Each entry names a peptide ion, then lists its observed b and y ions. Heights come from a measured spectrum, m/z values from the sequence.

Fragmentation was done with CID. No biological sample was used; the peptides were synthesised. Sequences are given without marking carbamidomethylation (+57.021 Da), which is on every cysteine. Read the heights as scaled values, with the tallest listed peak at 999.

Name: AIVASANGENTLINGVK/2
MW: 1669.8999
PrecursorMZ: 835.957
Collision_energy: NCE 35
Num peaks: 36
246.181 10 y2
284.197 98 b3
303.203 89 y3
355.234 79 b4
417.246 577 y4
429.756 7 y8^2
442.266 75 b5
494.277 3 y9^2
513.303 175 b6
530.330 513 y5
579.809 25 y11^2
615.328 21 y12^2
627.346 220 b7
643.414 188 y6
658.844 27 y13^2
684.367 109 b8
694.362 292 y14^2
743.897 547 y15^2
744.461 342 y7
800.439 22 y16^2
813.410 223 b9
858.504 416 y8
927.453 118 b10
987.547 199 y9
1028.501 205 b11
1044.568 850 y10
1141.585 422 b12
1158.611 999 y11
1229.648 377 y12
1254.669 553 b13
1316.680 619 y13
1368.712 196 b14
1387.718 240 y14
1425.733 51 b15
1486.786 19 y15
1524.802 334 b16

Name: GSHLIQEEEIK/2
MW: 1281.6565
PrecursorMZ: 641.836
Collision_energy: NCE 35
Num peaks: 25
260.197 110 y2
282.120 210 b3
324.166 1 y5^2
383.198 3 b7^2
388.195 8 y6^2
389.239 38 y3
395.204 312 b4
447.719 16 b8^2
501.279 10 y8^2
508.288 292 b5
512.241 26 b9^2
518.282 117 y4
568.783 17 b10^2
569.809 999 y9^2
613.325 38 y10^2
636.346 21 b6
647.325 46 y5
765.389 96 b7
775.383 460 y6
888.467 903 y7
894.432 81 b8
1001.551 450 y8
1023.474 272 b9
1136.558 154 b10
1138.610 10 y9

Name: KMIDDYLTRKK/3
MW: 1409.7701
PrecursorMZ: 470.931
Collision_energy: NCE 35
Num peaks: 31
138.108 1 y2^2
147.113 43 y1
187.117 2 b3^2
216.158 7 y3^2
260.143 12 b2
266.682 12 y4^2
275.208 13 y2
302.144 1 b5^2
323.224 26 y5^2
373.227 14 b3
383.676 11 b6^2
404.756 471 y6^2
431.309 22 y3
440.218 17 b7^2
462.269 257 y7^2
488.254 56 b4
519.783 57 y8^2
532.357 108 y4
568.792 40 b9^2
576.325 451 y9^2
603.281 183 b5
632.840 723 b10^2
641.845 999 y10^2
645.441 38 y5
766.344 43 b6
808.504 17 y6
879.428 7 b7
923.531 5 y7
980.476 1 b8
1038.558 5 y8
1136.577 22 b9

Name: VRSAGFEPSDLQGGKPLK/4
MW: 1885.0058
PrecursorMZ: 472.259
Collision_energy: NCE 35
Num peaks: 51
147.113 2 y1
172.108 1 b3^2
181.460 2 y5^3
200.467 2 y6^3
207.627 1 b4^2
236.137 1 b5^2
243.154 3 y7^3
243.176 3 y4^2
256.177 10 b2
260.197 2 y2
300.197 8 y6^2
309.672 101 b6^2
319.191 1 y9^3
343.209 4 b3
348.201 2 y10^3
357.250 4 y3
364.227 7 y7^2
374.193 755 b7^2
380.552 782 y11^3
414.246 21 b4
420.769 8 y8^2
422.719 24 b8^2
423.566 28 y12^3
466.235 13 b9^2
472.589 1 y13^3
478.282 7 y9^2
491.596 4 y14^3
510.595 3 b15^3
515.275 6 y15^3
521.798 40 y10^2
523.749 11 b10^2
542.366 3 y5
544.286 10 y16^3
570.325 999 y11^2
580.291 4 b11^2
596.320 4 y17^3
599.388 10 y6
618.336 74 b6
634.846 59 y12^2
644.320 2 b12^2
701.341 1 b14^2
708.380 3 y13^2
736.891 3 y14^2
747.378 193 b7
765.389 1 b15^2
772.409 1 y15^2
815.925 1 y16^2
844.431 1 b8
1042.589 1 y10
1046.490 1 b10
1139.642 1 y11

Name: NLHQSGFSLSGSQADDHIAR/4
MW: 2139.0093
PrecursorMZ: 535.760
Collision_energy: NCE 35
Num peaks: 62
166.105 2 y4^3
175.119 31 y1
180.124 2 y3^2
183.100 11 b3^2
204.447 4 y5^3
228.134 11 b2
242.789 18 y6^3
246.156 23 y2
247.130 6 b4^2
248.653 18 y4^2
306.167 27 y5^2
309.154 6 y8^3
319.156 9 b6^2
338.165 13 y9^3
357.172 20 y10^3
359.240 24 y3
363.680 14 y6^2
365.193 17 b3
386.183 85 y11^3
392.690 81 b7^2
399.199 49 y7^2
423.878 156 y12^3
436.206 138 b8^2
452.888 128 y13^3
463.228 85 y8^2
492.749 276 b9^2
493.252 198 b4
496.299 76 y4
501.911 65 y14^3
506.744 225 y9^2
520.918 52 y15^3
564.775 36 b11^2
578.771 999 y11^2
592.615 10 y17^3
594.599 10 b17^3
608.291 25 b12^2
611.326 55 y5
632.294 142 b18^3
635.313 172 y12^2
637.305 50 b6
638.301 100 y18^3
672.321 21 b13^2
675.996 20 y19^3
678.829 237 y13^2
726.353 75 y6
752.363 22 y14^2
765.353 11 b15^2
784.374 116 b7
797.390 80 y7
824.390 23 y16^2
871.406 86 b8
888.419 4 y17^2
891.396 1 b17^2
925.449 16 y8
947.938 1 b18^2
956.948 1 y18^2
983.456 2 b19^2
984.490 23 b9
1013.490 2 y19^2
1071.522 1 b10
1215.575 1 b12
1343.634 1 b13